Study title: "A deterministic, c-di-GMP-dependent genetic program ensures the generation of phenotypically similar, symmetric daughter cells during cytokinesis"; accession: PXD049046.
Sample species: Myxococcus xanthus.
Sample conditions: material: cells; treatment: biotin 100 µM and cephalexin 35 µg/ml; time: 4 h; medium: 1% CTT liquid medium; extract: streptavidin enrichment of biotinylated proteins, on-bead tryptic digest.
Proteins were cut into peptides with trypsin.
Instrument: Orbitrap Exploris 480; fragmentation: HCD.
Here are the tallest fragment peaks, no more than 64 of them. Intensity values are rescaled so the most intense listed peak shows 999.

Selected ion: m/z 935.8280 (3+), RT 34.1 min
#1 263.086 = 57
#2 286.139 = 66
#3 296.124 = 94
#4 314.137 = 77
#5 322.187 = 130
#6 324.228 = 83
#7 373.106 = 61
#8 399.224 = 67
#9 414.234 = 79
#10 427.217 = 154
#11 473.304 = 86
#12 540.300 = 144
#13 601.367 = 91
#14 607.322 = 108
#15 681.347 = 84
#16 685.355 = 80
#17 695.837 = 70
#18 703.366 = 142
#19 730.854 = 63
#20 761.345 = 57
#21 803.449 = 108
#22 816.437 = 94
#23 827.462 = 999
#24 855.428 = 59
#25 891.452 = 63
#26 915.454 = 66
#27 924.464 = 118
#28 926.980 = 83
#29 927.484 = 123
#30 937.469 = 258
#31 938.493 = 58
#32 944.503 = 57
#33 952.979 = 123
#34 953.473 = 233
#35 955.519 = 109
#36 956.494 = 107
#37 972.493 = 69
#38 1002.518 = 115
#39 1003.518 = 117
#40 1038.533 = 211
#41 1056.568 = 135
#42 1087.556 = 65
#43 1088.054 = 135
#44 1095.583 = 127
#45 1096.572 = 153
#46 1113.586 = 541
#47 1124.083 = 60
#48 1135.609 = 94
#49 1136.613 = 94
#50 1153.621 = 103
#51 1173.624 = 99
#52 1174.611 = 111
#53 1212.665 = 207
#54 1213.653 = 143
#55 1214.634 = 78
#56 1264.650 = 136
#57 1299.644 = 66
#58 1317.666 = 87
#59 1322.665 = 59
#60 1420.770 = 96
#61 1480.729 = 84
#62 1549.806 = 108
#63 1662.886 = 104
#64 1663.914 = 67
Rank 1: DTPILYLQNTTGYLVGTQPEQGGIVK (very high)
Mods: none | Calculated monoisotopic mass: 2804.4596 Da | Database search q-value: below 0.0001 | Observed mass: 2804.462 Da
Fragment matches:
286.139: a3+
296.124: b3-H2O+
314.137: b3+
324.228: internal PIL
399.224: a4+
414.234: y8++
427.217: b4+
473.304: y5+
540.300: b5+
601.367: y6+
685.355: b6-H2O+
703.366: b6+
827.462: y8+
927.484: b8-NH3+
938.493: y9-NH3+
944.503: b8+
955.519: y9+
1056.568: y10+
1095.583: y11-H2O+
1096.572: y11-NH3+
1113.586: y11+
1212.665: y12+
1299.644: b12-H2O+
1317.666: b12+
1480.729: b13+